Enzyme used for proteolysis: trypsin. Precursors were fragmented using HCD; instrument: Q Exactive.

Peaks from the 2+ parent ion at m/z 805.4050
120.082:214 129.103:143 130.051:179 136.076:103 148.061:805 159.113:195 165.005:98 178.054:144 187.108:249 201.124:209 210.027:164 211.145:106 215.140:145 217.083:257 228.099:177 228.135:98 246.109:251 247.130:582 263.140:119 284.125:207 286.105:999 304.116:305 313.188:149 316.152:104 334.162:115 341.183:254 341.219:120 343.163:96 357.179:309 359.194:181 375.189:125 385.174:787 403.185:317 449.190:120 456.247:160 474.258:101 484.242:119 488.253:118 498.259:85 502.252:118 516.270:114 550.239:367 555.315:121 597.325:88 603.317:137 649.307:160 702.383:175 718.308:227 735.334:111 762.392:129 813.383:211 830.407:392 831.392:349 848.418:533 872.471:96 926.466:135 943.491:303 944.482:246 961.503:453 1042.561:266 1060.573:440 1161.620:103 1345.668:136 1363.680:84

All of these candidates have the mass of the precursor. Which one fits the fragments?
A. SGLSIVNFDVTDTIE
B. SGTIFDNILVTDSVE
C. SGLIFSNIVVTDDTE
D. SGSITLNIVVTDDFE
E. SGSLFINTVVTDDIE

Result: B, SGTIFDNILVTDSVE.

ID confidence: 99%
Ion assignments:
148.061	y1 +E
247.130	y2 +V
334.162	y3 +S
449.190	y4 +D
550.239	y5 +T
649.307	y6 +V
762.392	y7 +L
246.109	b3 +SGT
359.194	b4 +I
735.334	b7 +FDN
848.418	b8 +I
961.503	b9 +L
1060.573	b10 +V
1161.620	b11 +T
1363.680	b13 +DS
130.051	y1-H2O
316.152	y3-H2O
228.099	b3-H2O
341.183	b4-H2O
488.253	b5-H2O
718.308	b7-NH3
830.407	b8-H2O
831.392	b8-NH3
943.491	b9-H2O
944.482	b9-NH3
1042.561	b10-H2O
1345.668	b13-H2O
159.113	int. SV-CO
187.108	int. SV
201.124	int. VT
215.140	int. TI
217.083	int. TD
228.135	int. NI
286.105	int. TDS-H2O
304.116	int. TDS
341.219	int. NIL
343.163	int. DNI
403.185	int. VTDS
456.247	int. DNIL
120.082	immonium F